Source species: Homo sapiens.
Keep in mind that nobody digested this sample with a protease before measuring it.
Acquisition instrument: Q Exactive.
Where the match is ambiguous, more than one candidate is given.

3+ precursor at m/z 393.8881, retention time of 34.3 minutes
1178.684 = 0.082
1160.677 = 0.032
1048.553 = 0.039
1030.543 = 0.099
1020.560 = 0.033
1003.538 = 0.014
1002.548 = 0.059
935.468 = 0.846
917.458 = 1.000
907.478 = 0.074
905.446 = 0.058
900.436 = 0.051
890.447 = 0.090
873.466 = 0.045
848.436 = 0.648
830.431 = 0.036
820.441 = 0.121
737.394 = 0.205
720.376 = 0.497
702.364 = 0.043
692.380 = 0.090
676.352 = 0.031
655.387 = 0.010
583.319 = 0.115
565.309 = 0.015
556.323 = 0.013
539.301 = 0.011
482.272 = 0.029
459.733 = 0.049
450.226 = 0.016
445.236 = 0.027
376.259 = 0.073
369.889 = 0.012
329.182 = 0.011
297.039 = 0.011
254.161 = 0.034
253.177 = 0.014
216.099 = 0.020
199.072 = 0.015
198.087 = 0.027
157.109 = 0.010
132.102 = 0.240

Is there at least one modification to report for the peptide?
Nope.

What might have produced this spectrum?
RPDITHQSLL
Chance of being right: 99%
Other possibilities: nothing close

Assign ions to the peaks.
{"917.458": "b8-18", "935.468": "b8", "848.436": "b7", "720.376": "b6", "132.102": "y1", "820.441": "a7", "583.319": "b5", "1030.543": "b9-18", "692.380": "a6", "907.478": "a8", "702.364": "b6-18", "1048.553": "b9", "830.431": "b7-18", "254.161": "b2", "1020.560": "a9", "482.272": "b4", "198.087": "int. QS-18", "216.099": "int. QS", "565.309": "b5-18", "329.182": "int. QSL"}

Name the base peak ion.
Identity of m/z 917.458: b8-18 - the first 8 residues (RPDITHQS), charge 1+ after loss of water.

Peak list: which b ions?
b2, b4, b5, b6, b7, b8 and b9.